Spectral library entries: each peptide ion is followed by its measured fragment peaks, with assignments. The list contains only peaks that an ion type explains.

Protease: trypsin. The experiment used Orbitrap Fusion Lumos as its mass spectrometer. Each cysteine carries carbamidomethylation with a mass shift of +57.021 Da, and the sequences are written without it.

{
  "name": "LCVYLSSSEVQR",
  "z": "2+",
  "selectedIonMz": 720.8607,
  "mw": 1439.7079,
  "peaks": [[133.04, 3.8, "imm. C(cam)"], [136.08, 44.2, "imm. Y"], [175.12, 16.8, "y1"], [232.11, 9.9, "internal-CV-CO"], [235.14, 62.9, "internal-VY-CO"], [246.13, 11.4, "a2"], [260.11, 9.8, "internal-CV"], [263.14, 49.7, "internal-VY"], [274.12, 73.8, "b2"], [286.15, 3.6, "y2-NH3"], [303.18, 3.1, "y2"], [373.19, 27.7, "b3"], [376.23, 3.0, "internal-VYL"], [402.25, 7.1, "y3"], [423.17, 6.7, "internal-CVY"], [508.26, 4.3, "a4"], [531.29, 2.9, "y4"], [536.25, 6.2, "b4"], [705.35, 23.4, "y6"], [774.37, 3.1, "y7-H2O"], [792.38, 91.5, "y7"], [905.47, 80.4, "y8"], [1050.52, 3.7, "y9-H2O"], [1051.51, 3.4, "y9-NH3"], [1068.53, 100.0, "y9"], [1167.60, 70.4, "y10"], [1327.63, 3.3, "y11"]]
}
Probability: 99%

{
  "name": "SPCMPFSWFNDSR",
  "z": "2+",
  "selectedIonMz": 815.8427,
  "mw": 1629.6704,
  "peaks": [[120.08, 3.5, "imm. F"], [133.04, 31.8, "imm. C(cam)"], [157.10, 9.3, "a2"], [167.08, 2.4, "b2-H2O"], [175.12, 3.5, "y1"], [185.09, 4.7, "b2"], [230.10, 1.6, "internal-PC-CO"], [245.13, 3.0, "y2-NH3"], [258.09, 9.8, "internal-PC"], [262.15, 24.2, "y2"], [274.12, 1.5, "internal-SW"], [327.11, 3.5, "b3-H2O"], [332.16, 2.0, "internal-PFS"], [345.12, 26.9, "b3"], [389.13, 2.4, "internal-PCM"], [448.17, 2.0, "a4"], [476.16, 4.0, "b4"], [491.22, 2.5, "y4"], [578.26, 3.1, "y9 2+"], [638.29, 6.6, "y5"], [807.32, 1.9, "b7"], [824.37, 9.5, "y6"], [894.37, 3.0, "y7-NH3"], [911.40, 15.3, "y7"], [1058.47, 12.8, "y8"], [1137.50, 1.7, "y9-H2O"], [1138.49, 4.2, "y9-NH3"], [1155.52, 100.0, "y9"], [1286.56, 12.4, "y10"], [1446.57, 4.7, "y11"]]
}
Probability: 99%

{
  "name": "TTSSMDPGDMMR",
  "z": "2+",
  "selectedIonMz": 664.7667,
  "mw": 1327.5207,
  "peaks": [[104.05, 2.7, "imm. M"], [147.08, 1.1, "internal-SS-CO"], [175.07, 2.4, "internal-SS"], [175.11, 10.6, "a2"], [185.09, 7.9, "b2-H2O"], [203.10, 9.9, "b2"], [247.07, 1.8, "internal-MD"], [270.11, 1.1, "internal-DPG"], [272.12, 5.2, "b3-H2O"], [306.16, 1.0, "y2"], [334.11, 1.3, "internal-SMD"], [359.15, 3.7, "b4-H2O"], [401.15, 1.0, "internal-MDPG"], [421.14, 2.0, "internal-SSMD"], [437.20, 9.9, "y3"], [552.22, 1.1, "y4"], [609.25, 3.0, "y5"], [689.27, 3.1, "y6-NH3"], [706.30, 100.0, "y6"], [821.33, 9.9, "y7"], [952.37, 5.4, "y8"], [1039.40, 7.6, "y9"], [1108.42, 1.4, "y10-H2O"], [1126.43, 18.3, "y10"]]
}
Probability: 99%